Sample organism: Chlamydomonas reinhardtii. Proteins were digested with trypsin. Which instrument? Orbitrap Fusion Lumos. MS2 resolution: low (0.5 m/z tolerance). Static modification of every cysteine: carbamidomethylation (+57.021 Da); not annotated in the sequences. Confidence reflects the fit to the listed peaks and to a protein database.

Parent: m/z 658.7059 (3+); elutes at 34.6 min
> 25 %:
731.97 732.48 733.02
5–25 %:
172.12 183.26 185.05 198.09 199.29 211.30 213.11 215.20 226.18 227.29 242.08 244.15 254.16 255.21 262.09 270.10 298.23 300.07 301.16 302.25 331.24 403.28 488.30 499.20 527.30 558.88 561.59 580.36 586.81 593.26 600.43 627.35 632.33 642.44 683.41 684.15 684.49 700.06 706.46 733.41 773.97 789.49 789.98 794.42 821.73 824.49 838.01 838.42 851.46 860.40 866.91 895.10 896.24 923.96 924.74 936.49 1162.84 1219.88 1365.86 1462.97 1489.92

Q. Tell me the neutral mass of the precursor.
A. Neutral mass = 3 × (m/z − 1.00728) = 1973.096 Da.

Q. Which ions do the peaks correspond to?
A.
y2 +PK	244.15
y3 +G	301.16
y5 +LL	527.30
y6 +D	642.44
y11++	627.35
y12 +L	1365.86
y12++	683.41
y13 +P	1462.97
y13++	731.97
y13+++	488.30
y14++ +D	789.49
y15++ +P	838.42
y16++ +G	866.91
y17++ +G	895.10
y18++ +G	923.96
b5	300.07
b6++ +P	199.29
y2-H2O	226.18
y10-H2O++	561.59
b13-H2O++	600.43
a4	215.20

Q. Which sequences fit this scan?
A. GAGGGPDPLLLLRDDLLGPK (0.99)